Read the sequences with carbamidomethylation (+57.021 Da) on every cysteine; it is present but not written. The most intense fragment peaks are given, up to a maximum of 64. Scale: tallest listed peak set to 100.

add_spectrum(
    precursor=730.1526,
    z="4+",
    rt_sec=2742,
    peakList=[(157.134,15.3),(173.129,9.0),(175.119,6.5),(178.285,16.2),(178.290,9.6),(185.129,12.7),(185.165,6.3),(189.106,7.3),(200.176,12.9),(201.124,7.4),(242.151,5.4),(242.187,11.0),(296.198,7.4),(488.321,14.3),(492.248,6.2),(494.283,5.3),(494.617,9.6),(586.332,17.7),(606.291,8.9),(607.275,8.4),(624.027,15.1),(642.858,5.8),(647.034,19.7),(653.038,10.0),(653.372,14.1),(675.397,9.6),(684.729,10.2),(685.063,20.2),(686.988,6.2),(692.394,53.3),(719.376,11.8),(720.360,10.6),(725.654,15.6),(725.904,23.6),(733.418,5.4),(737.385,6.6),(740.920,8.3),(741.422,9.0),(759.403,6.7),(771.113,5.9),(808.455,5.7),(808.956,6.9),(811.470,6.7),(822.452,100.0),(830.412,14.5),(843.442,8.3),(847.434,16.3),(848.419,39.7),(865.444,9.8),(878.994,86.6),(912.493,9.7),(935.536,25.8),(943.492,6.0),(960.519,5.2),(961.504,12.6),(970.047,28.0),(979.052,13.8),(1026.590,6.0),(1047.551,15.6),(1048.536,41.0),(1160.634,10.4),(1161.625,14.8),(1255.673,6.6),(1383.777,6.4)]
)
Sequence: not identified

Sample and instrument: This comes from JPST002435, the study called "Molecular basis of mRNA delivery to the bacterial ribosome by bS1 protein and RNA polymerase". The sample was prepared from Escherichia coli. Conditions of this sample: fraction: peptide SEC fraction 6. Proteins were proteolysed with trypsin. The measurements used Orbitrap Fusion Lumos as the mass spectrometer and HCD for fragmentation.